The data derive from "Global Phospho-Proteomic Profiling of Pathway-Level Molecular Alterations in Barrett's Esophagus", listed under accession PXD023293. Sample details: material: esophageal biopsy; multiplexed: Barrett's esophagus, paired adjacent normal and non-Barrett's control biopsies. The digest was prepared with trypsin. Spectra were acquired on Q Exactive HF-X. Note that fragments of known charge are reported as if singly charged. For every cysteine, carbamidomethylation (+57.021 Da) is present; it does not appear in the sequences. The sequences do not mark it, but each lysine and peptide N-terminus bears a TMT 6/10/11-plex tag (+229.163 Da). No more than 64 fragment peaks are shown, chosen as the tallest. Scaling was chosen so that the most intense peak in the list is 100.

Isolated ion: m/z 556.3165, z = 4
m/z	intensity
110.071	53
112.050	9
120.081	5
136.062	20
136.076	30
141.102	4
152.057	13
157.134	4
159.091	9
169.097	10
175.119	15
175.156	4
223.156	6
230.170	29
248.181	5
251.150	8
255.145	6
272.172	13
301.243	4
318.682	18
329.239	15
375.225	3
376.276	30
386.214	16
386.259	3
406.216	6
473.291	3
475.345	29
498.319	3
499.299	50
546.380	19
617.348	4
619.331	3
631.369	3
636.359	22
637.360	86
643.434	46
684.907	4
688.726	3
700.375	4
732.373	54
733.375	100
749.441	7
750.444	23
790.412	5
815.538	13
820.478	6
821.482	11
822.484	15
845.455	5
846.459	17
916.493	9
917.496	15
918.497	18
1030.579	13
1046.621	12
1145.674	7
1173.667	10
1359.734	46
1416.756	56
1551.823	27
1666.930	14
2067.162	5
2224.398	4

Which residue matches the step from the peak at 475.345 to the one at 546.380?
Difference 71.035, in line with alanine (A) (residue mass 71.037).

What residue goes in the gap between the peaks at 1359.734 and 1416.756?
The peaks are 57.022 apart, matching glycine (G) with residue mass 57.021.

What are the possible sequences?
VEKPTCAN(deam)GYPAVK [95%]

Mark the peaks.
y1 376.276
y2 475.345
y3 546.380
y4 643.434
b1 329.239
b3 815.538
b6 1173.667
b8 1359.734
b9 1416.756
b10^2 790.412
b5-H2O^2 498.319
a1 301.243
a6 1145.674
Imm-Y 136.076
whole tag 230.170